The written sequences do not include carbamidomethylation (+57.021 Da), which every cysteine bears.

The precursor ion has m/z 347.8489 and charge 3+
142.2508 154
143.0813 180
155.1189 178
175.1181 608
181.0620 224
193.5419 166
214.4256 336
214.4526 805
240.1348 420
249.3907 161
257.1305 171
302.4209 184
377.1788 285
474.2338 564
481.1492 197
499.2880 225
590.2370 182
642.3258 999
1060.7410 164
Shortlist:
1) AAEKPAPSDR, 99%
Precursor error: -0.2 ppm
Matched intensity: 49%
Cleavages seen: 5 of 9
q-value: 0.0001
Protein match: Malate synthase G (glcB, P9WK17)
Taxon: Mycobacterium tuberculosis
Measured neutral mass: 1040.525 Da
Fragment annotation:
- b(2), 143.0813
- y(1), 175.1181
- b(5)-H2O++, 240.1348
- y(3), 377.1788
- y(4), 474.2338
- y(6), 642.3258

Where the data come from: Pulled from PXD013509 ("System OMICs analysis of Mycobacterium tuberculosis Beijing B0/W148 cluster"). Taxonomy: Mycobacterium tuberculosis. Conditions of this sample: material: cells; medium: Middlebrook 7H9 with OADC; extract: whole-cell lysate, in-gel trypsin digest. The peptides come from proteins digested with trypsin. Instrument for these spectra: Q Exactive.